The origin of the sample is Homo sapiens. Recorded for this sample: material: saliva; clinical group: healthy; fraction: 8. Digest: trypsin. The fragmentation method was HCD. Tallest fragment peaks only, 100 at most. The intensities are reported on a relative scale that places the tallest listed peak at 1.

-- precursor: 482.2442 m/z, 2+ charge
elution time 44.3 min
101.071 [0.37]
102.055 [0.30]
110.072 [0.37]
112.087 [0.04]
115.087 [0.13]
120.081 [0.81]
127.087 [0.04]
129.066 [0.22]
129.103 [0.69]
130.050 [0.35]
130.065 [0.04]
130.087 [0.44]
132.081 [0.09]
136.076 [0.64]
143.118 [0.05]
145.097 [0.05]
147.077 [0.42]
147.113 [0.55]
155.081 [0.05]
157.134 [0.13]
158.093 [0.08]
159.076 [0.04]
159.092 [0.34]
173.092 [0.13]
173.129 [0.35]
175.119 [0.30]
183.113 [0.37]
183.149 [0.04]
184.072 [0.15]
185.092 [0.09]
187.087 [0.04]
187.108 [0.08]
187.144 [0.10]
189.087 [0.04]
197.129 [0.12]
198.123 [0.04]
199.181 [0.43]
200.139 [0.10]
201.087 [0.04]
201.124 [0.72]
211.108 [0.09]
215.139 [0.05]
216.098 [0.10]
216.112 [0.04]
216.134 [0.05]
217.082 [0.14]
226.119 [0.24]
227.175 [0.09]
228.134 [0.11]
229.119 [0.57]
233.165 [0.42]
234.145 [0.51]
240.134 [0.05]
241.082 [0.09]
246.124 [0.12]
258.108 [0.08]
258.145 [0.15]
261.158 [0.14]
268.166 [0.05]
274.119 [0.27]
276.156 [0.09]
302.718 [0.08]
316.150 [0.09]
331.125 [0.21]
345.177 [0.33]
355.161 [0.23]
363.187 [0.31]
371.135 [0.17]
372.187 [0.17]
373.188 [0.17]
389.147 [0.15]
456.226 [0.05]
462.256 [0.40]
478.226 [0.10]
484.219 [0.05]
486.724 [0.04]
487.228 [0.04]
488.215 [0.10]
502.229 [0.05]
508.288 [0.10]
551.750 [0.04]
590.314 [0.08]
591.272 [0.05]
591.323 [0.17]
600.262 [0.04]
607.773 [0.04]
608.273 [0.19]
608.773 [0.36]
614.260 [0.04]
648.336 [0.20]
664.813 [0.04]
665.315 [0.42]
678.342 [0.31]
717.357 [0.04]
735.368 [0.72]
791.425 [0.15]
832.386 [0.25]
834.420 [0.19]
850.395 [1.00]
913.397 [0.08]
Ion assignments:
y1 +K	147.113
y2 +S	234.145
y3 +E	363.187
y4 +V	462.256
y5 +W	648.336
y6 +S	735.368
y7 +N(deam)	850.395
b2 +IN(deam)	229.119
b3 +S	316.150
b4 +W	502.229
y1-H2O	129.103
y1-NH3	130.087
y2-H2O	216.134
y3-H2O	345.177
y6-H2O	717.357
y7-H2O	832.386
b2-H2O	211.108
b4-H2O	484.219
a2	201.124
int(N(deam)SW-H2O)	371.135
int(SWV)	373.188
int(N(deam)SW)	389.147
int(N(deam)SWV)	488.215
Imm-E	102.055
Imm-W	159.092
Assignment: IN(deam)SWVESK
Conf.: 0.99
Mods: deamidation on N2
Elemental formula: C43H66N10O15
Calculated monoisotopic mass: 962.4709 Da
Error: +3.0 ppm
Bonds covered: 7 of 7
Observed mass: 962.474 Da